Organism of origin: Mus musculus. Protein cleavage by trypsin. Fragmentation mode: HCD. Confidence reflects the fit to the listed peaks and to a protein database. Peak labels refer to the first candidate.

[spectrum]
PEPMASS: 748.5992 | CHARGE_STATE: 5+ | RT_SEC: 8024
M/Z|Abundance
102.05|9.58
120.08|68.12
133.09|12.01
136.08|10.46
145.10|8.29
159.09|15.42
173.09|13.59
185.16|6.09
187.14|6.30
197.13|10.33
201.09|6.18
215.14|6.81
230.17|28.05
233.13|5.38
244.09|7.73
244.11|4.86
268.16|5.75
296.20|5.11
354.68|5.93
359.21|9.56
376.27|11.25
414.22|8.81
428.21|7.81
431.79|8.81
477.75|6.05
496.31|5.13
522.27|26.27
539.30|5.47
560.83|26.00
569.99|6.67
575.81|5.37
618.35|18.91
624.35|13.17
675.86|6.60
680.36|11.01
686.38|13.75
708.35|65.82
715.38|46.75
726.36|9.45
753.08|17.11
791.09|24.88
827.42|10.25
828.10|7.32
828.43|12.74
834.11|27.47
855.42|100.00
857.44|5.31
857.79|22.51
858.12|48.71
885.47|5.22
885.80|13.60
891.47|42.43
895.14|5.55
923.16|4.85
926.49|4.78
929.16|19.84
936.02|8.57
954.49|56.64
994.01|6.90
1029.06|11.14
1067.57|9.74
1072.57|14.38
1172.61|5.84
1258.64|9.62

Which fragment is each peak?
855.42,b(4)
120.08,Imm-F
708.35,b(3)
954.49,b(5)
858.12,y(15)+++ M+1
715.38,y(11)+++
891.47,y(16)+++
230.17,intact tag
834.11,y(14)+++
522.27,b(2)
560.83,y(5)++
791.09,y(13)+++
857.79,y(15)+++
929.16,y(17)+++
618.35,y(6)++
753.08,y(12)+++
159.09,Imm-W
1072.57,y(11)++
686.38,y(10)+++
173.09,internal TA
624.35,y(9)+++
376.27,y(1)
1029.06,y(10)++
680.36,a(3)
136.08,Imm-Y
197.13,internal LT-H2O
827.42,a(4)
1067.57,b(6)
102.05,Imm-E
359.21,b(1)
431.79,y(3)++
936.02,y(9)++
145.10,internal TA-CO
428.21,internal AENL
244.09,internal EN
215.14,internal LT
569.99,y(8)+++
675.86,y(7)++
187.14,internal LT-CO
201.09,internal AE
496.31,y(4)++
926.49,a(5)

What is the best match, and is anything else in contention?
(tmt)-EYWFVLTAENLSWYK(tmt)DDEEK(tmt)EK(tmt)
Est. probability: 99%